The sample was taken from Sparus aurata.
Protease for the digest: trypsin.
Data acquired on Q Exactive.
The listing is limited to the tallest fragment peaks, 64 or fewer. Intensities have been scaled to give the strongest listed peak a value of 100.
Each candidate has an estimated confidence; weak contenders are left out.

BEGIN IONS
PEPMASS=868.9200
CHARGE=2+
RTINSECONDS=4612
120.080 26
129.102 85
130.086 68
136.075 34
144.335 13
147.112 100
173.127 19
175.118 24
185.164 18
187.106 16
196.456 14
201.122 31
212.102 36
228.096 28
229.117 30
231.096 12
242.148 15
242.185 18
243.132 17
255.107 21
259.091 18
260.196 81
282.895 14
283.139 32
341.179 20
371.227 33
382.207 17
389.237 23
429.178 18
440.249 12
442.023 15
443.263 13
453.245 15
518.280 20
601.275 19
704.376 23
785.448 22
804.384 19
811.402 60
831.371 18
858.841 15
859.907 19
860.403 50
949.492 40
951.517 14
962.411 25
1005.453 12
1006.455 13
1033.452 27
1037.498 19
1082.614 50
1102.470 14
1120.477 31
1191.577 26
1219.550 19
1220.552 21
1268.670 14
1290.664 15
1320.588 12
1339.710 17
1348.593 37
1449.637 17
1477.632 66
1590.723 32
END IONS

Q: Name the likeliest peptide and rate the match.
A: {"DRMLSNNMASVEELK": "high"}

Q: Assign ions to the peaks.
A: 147.112 = y1, 129.102 = y1-H2O, 260.196 = y2, 130.086 = y1-NH3, 1477.632 = b13, 811.402 = y14++, 860.403 = precursor-NH3++, 1348.593 = b12, 371.227 = y3-H2O, 1590.723 = b14, 1120.477 = b10, 201.122 = int LS, 229.117 = int VE, 1033.452 = b9, 962.411 = b8, 389.237 = y3, 704.376 = y6, 1220.552 = b11 M+1, 255.107 = b2-NH3, 518.280 = y4, 1219.550 = b11, 173.127 = int LS-CO, 859.907 = precursor-H2O++, 601.275 = b11-H2O++, 259.091 = int EE, 831.371 = b7, 242.185 = y2-H2O, 1449.637 = a13, 243.132 = int EL, 187.106 = int SV, 1102.470 = b10-H2O, 1006.455 = a9 M+1, 1005.453 = a9, 231.096 = int EE-CO

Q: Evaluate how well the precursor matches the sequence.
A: Using the theoretical m/z of 868.9189, one obtains an error of +1.2 ppm.

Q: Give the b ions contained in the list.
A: b7, b8, b9, b10, b11, b12, b13 and b14.

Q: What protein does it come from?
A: Pyruvate dehydrogenase E1 component subunit alpha (pdha1a, A0A671TQF2), residues 335 to 349.

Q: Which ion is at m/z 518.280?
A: Assignment for m/z 518.280: y4, i.e. the last 4 residues (EELK), charge 1+.